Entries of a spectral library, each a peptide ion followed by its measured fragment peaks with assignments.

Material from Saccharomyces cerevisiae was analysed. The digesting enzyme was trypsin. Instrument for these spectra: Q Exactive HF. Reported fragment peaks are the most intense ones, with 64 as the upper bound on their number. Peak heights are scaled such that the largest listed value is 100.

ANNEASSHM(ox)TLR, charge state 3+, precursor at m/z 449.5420
m/z: 95.061 Int.: 10; m/z: 102.055 Int.: 26 "Imm-E"; m/z: 110.071 Int.: 98 "Imm-H"; m/z: 112.087 Int.: 10 "Imm-R-NH3"; m/z: 113.071 Int.: 8; m/z: 120.081 Int.: 17; m/z: 125.071 Int.: 13; m/z: 126.055 Int.: 10;
m/z: 127.087 Int.: 12; m/z: 128.071 Int.: 11; m/z: 129.066 Int.: 14; m/z: 129.102 Int.: 100; m/z: 130.086 Int.: 28; m/z: 136.076 Int.: 25; m/z: 141.066 Int.: 45; m/z: 143.081 Int.: 20;
m/z: 147.113 Int.: 31; m/z: 155.081 Int.: 21; m/z: 158.092 Int.: 19 "a2"; m/z: 169.061 Int.: 34 "b2-NH3"; m/z: 171.076 Int.: 21; m/z: 173.128 Int.: 25; m/z: 175.119 Int.: 52 "y1"; m/z: 186.087 Int.: 37 "b2";
m/z: 188.103 Int.: 16; m/z: 199.071 Int.: 14; m/z: 212.067 Int.: 9; m/z: 216.098 Int.: 33; m/z: 225.099 Int.: 15; m/z: 226.082 Int.: 11; m/z: 226.119 Int.: 12; m/z: 226.154 Int.: 34;
m/z: 234.144 Int.: 22; m/z: 244.092 Int.: 27; m/z: 288.203 Int.: 12 "y2"; m/z: 305.177 Int.: 32 "y5-CH4SO++"; m/z: 337.176 Int.: 22 "y5++"; m/z: 348.692 Int.: 15 "y6-CH4SO++"; m/z: 349.114 Int.: 13; m/z: 361.026 Int.: 9;
m/z: 363.023 Int.: 18; m/z: 367.124 Int.: 10; m/z: 380.692 Int.: 21 "y6++"; m/z: 389.250 Int.: 20 "y3"; m/z: 392.209 Int.: 22 "y7-CH4SO++"; m/z: 424.208 Int.: 30 "y7++"; m/z: 427.727 Int.: 13 "y8-CH4SO++"; m/z: 451.269 Int.: 18;
m/z: 458.235 Int.: 10; m/z: 459.725 Int.: 18 "y8++"; m/z: 472.288 Int.: 37 "y4-CH4SO"; m/z: 483.244 Int.: 19; m/z: 515.240 Int.: 16 "y9-H2O++"; m/z: 536.287 Int.: 20 "y4"; m/z: 564.791 Int.: 9; m/z: 609.352 Int.: 16;
m/z: 662.324 Int.: 9; m/z: 673.342 Int.: 13 "y5"; m/z: 696.379 Int.: 21 "y6-CH4SO"; m/z: 759.377 Int.: 38; m/z: 783.410 Int.: 32 "y7-CH4SO"; m/z: 847.411 Int.: 12 "y7"; m/z: 854.446 Int.: 23 "y8-CH4SO"; m/z: 918.450 Int.: 13 "y8"
Posterior probability: 99%

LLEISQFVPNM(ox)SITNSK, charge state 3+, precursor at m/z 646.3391
m/z: 136.075 Int.: 54; m/z: 147.112 Int.: 19 "y1"; m/z: 167.081 Int.: 11; m/z: 169.133 Int.: 21 "int(VP-CO)"; m/z: 173.128 Int.: 17 "int(IS-CO)"; m/z: 175.119 Int.: 14; m/z: 181.061 Int.: 13; m/z: 181.097 Int.: 13;
m/z: 184.108 Int.: 11 "int(PN-CO)"; m/z: 197.128 Int.: 27 "int(VP)"; m/z: 198.087 Int.: 11 "int(SQ-H2O)"; m/z: 199.180 Int.: 92 "a2"; m/z: 201.124 Int.: 14 "int(IS)"; m/z: 207.113 Int.: 16; m/z: 211.144 Int.: 21; m/z: 212.102 Int.: 51 "int(PN)";
m/z: 215.138 Int.: 26 "int(IT)"; m/z: 216.097 Int.: 61 "int(SQ)"; m/z: 219.112 Int.: 16; m/z: 219.148 Int.: 16; m/z: 225.123 Int.: 20 "y4++"; m/z: 227.175 Int.: 68 "b2"; m/z: 234.144 Int.: 18 "y2"; m/z: 242.150 Int.: 12;
m/z: 243.133 Int.: 32 "int(LE)"; m/z: 261.156 Int.: 12; m/z: 294.145 Int.: 11; m/z: 311.169 Int.: 19 "int(VPN)"; m/z: 329.180 Int.: 14 "int(ISQ)"; m/z: 348.189 Int.: 22 "y3"; m/z: 356.217 Int.: 58 "b3"; m/z: 359.137 Int.: 24 "int(PNM(ox))";
m/z: 363.164 Int.: 40 "int(SQF)"; m/z: 425.237 Int.: 12; m/z: 432.210 Int.: 15 "y4-NH3"; m/z: 440.213 Int.: 14; m/z: 446.171 Int.: 13 "int(PNM(ox)S)"; m/z: 449.235 Int.: 66 "y4"; m/z: 463.733 Int.: 14; m/z: 469.301 Int.: 14 "b4";
m/z: 472.245 Int.: 21 "y9-CH4SO++"; m/z: 476.249 Int.: 13 "int(ISQF)"; m/z: 495.241 Int.: 12 "y9-H2O++"; m/z: 495.735 Int.: 13 "y9-NH3++"; m/z: 504.242 Int.: 63 "y9++"; m/z: 541.243 Int.: 15; m/z: 553.301 Int.: 18; m/z: 562.321 Int.: 22 "y5";
m/z: 571.315 Int.: 12; m/z: 587.281 Int.: 12; m/z: 616.340 Int.: 11; m/z: 649.350 Int.: 42 "y6"; m/z: 684.395 Int.: 18 "b6"; m/z: 718.377 Int.: 12; m/z: 732.387 Int.: 29 "y7-CH4SO"; m/z: 796.386 Int.: 21 "y7";
m/z: 831.462 Int.: 19 "b7"; m/z: 846.428 Int.: 20 "y8-CH4SO"; m/z: 903.483 Int.: 13; m/z: 910.429 Int.: 30 "y8"; m/z: 926.460 Int.: 21; m/z: 943.482 Int.: 100 "y9-CH4SO"; m/z: 990.462 Int.: 12 "y9-NH3"; m/z: 1007.483 Int.: 92 "y9"
Posterior probability: 99%

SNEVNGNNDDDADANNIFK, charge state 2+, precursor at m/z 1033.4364
m/z: 147.113 Int.: 15 "y1"; m/z: 157.061 Int.: 9; m/z: 167.045 Int.: 3; m/z: 172.071 Int.: 5 "int(NG)"; m/z: 174.087 Int.: 5 "a2"; m/z: 183.112 Int.: 9; m/z: 184.072 Int.: 4 "b2-H2O"; m/z: 185.055 Int.: 24 "b2-NH3";
m/z: 201.123 Int.: 6; m/z: 202.082 Int.: 90 "b2"; m/z: 211.108 Int.: 5; m/z: 226.082 Int.: 4 "int(NE-H2O)"; m/z: 229.093 Int.: 7 "int(NN)"; m/z: 244.092 Int.: 11 "int(NE)"; m/z: 254.077 Int.: 4; m/z: 269.087 Int.: 3;
m/z: 276.171 Int.: 6 "y2-H2O"; m/z: 286.109 Int.: 4; m/z: 294.181 Int.: 46 "y2"; m/z: 296.087 Int.: 3; m/z: 300.130 Int.: 5 "int(ANN)"; m/z: 303.129 Int.: 8 "a3"; m/z: 308.123 Int.: 3; m/z: 313.114 Int.: 6 "b3-H2O";
m/z: 314.097 Int.: 33 "b3-NH3"; m/z: 325.150 Int.: 9 "int(NEV-H2O)"; m/z: 331.123 Int.: 100 "b3"; m/z: 342.176 Int.: 6 "int(NNI)"; m/z: 343.159 Int.: 7 "int(NEV)"; m/z: 367.160 Int.: 10; m/z: 383.122 Int.: 6; m/z: 384.185 Int.: 3;
m/z: 385.172 Int.: 13; m/z: 402.198 Int.: 6 "a4"; m/z: 407.265 Int.: 9 "y3"; m/z: 413.166 Int.: 9 "b4-NH3"; m/z: 413.215 Int.: 4 "int(ANNI)"; m/z: 415.157 Int.: 4 "int(DANN)"; m/z: 430.194 Int.: 10 "b4"; m/z: 454.193 Int.: 3;
m/z: 482.186 Int.: 6; m/z: 498.159 Int.: 3; m/z: 521.307 Int.: 16 "y4"; m/z: 527.210 Int.: 4 "b5-NH3"; m/z: 528.245 Int.: 5; m/z: 618.322 Int.: 6 "y5-NH3"; m/z: 635.350 Int.: 19 "y5"; m/z: 689.361 Int.: 3 "y6-NH3";
m/z: 706.386 Int.: 33 "y6"; m/z: 730.416 Int.: 9; m/z: 821.414 Int.: 20 "y7"; m/z: 829.333 Int.: 3; m/z: 892.451 Int.: 22 "y8"; m/z: 1007.479 Int.: 16 "y9"; m/z: 1122.507 Int.: 15 "y10"; m/z: 1237.531 Int.: 13 "y11";
m/z: 1334.555 Int.: 4 "y12-NH3"; m/z: 1351.578 Int.: 10 "y12"; m/z: 1465.622 Int.: 5 "y13"; m/z: 1505.614 Int.: 6 "y14-NH3"; m/z: 1522.641 Int.: 14 "y14"; m/z: 1602.630 Int.: 4; m/z: 1619.657 Int.: 9 "y15-NH3"; m/z: 1636.681 Int.: 14 "y15"
Posterior probability: 99%

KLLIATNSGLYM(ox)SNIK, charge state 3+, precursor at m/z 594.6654
m/z: 128.107 Int.: 18; m/z: 129.102 Int.: 89 "y1-H2O"; m/z: 130.086 Int.: 31 "y1-NH3"; m/z: 136.076 Int.: 100 "Imm-Y"; m/z: 143.117 Int.: 11; m/z: 147.112 Int.: 45 "y1"; m/z: 155.081 Int.: 9; m/z: 155.117 Int.: 9;
m/z: 157.097 Int.: 9; m/z: 157.133 Int.: 13; m/z: 158.091 Int.: 10; m/z: 171.112 Int.: 11; m/z: 173.128 Int.: 12; m/z: 175.119 Int.: 38; m/z: 183.113 Int.: 9; m/z: 183.149 Int.: 24;
m/z: 185.128 Int.: 16; m/z: 185.164 Int.: 10; m/z: 197.164 Int.: 9; m/z: 199.180 Int.: 15; m/z: 201.123 Int.: 10; m/z: 202.081 Int.: 12; m/z: 211.143 Int.: 13; m/z: 219.115 Int.: 12;
m/z: 225.098 Int.: 10; m/z: 226.118 Int.: 16; m/z: 227.175 Int.: 12; m/z: 230.080 Int.: 14; m/z: 239.095 Int.: 12; m/z: 242.185 Int.: 9 "b2"; m/z: 247.110 Int.: 14; m/z: 249.159 Int.: 10;
m/z: 260.196 Int.: 9 "y2"; m/z: 285.009 Int.: 24; m/z: 288.202 Int.: 9; m/z: 299.062 Int.: 13; m/z: 300.061 Int.: 10; m/z: 318.148 Int.: 9; m/z: 332.162 Int.: 20; m/z: 339.203 Int.: 9;
m/z: 355.068 Int.: 30; m/z: 355.268 Int.: 9 "b3"; m/z: 356.069 Int.: 37; m/z: 357.067 Int.: 23; m/z: 375.237 Int.: 9; m/z: 412.212 Int.: 12; m/z: 431.234 Int.: 9; m/z: 461.271 Int.: 35 "y4";
m/z: 468.353 Int.: 14 "b4"; m/z: 511.291 Int.: 11; m/z: 539.390 Int.: 12 "b5"; m/z: 544.311 Int.: 20 "y5-CH4SO"; m/z: 575.353 Int.: 15; m/z: 608.306 Int.: 30 "y5"; m/z: 624.335 Int.: 10; m/z: 657.392 Int.: 55;
m/z: 703.409 Int.: 17; m/z: 707.370 Int.: 40 "y6-CH4SO"; m/z: 756.461 Int.: 16; m/z: 771.366 Int.: 45 "y6"; m/z: 877.484 Int.: 9; m/z: 881.516 Int.: 10; m/z: 898.536 Int.: 17 "b9"; m/z: 941.476 Int.: 10 "y8"
Posterior probability: 99%

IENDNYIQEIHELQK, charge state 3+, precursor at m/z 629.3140
m/z: 130.086 Int.: 5 "y1-NH3"; m/z: 136.076 Int.: 13 "Imm-Y"; m/z: 147.113 Int.: 10 "y1"; m/z: 173.128 Int.: 100; m/z: 175.119 Int.: 15; m/z: 183.149 Int.: 5; m/z: 197.128 Int.: 8; m/z: 201.123 Int.: 39;
m/z: 215.139 Int.: 40 "a2"; m/z: 225.123 Int.: 5 "b2-H2O"; m/z: 226.082 Int.: 4; m/z: 228.134 Int.: 4; m/z: 230.077 Int.: 18; m/z: 241.082 Int.: 5; m/z: 242.150 Int.: 5; m/z: 243.134 Int.: 20 "b2";
m/z: 250.118 Int.: 6; m/z: 257.161 Int.: 4 "y2-H2O"; m/z: 267.108 Int.: 7; m/z: 271.178 Int.: 4; m/z: 288.202 Int.: 12; m/z: 298.104 Int.: 9; m/z: 327.093 Int.: 4; m/z: 330.165 Int.: 18;
m/z: 344.119 Int.: 10 "int(NDN)"; m/z: 380.193 Int.: 6 "int(EIH)"; m/z: 388.255 Int.: 5 "y3"; m/z: 393.140 Int.: 4 "int(DNY)"; m/z: 455.152 Int.: 4; m/z: 458.309 Int.: 18; m/z: 491.223 Int.: 4; m/z: 504.267 Int.: 4;
m/z: 507.183 Int.: 8 "int(NDNY)"; m/z: 508.250 Int.: 4 "int(QEIH)"; m/z: 509.240 Int.: 4; m/z: 517.297 Int.: 9 "y4"; m/z: 575.351 Int.: 6; m/z: 587.350 Int.: 6; m/z: 618.217 Int.: 4; m/z: 620.270 Int.: 4;
m/z: 621.332 Int.: 4; m/z: 654.360 Int.: 15 "y5"; m/z: 686.394 Int.: 4; m/z: 701.394 Int.: 14; m/z: 703.411 Int.: 9; m/z: 743.414 Int.: 9; m/z: 750.380 Int.: 8; m/z: 767.444 Int.: 9 "y6";
m/z: 798.410 Int.: 8; m/z: 815.436 Int.: 39; m/z: 830.449 Int.: 23; m/z: 861.407 Int.: 4 "b14-H2O++"; m/z: 863.460 Int.: 4; m/z: 878.446 Int.: 4; m/z: 895.466 Int.: 6; m/z: 896.483 Int.: 14 "y7";
m/z: 928.521 Int.: 31; m/z: 1006.517 Int.: 5; m/z: 1007.517 Int.: 15 "y8-NH3"; m/z: 1024.538 Int.: 12 "y8"; m/z: 1039.556 Int.: 8; m/z: 1040.541 Int.: 7; m/z: 1057.563 Int.: 45; m/z: 1137.633 Int.: 10 "y9"
Posterior probability: 99%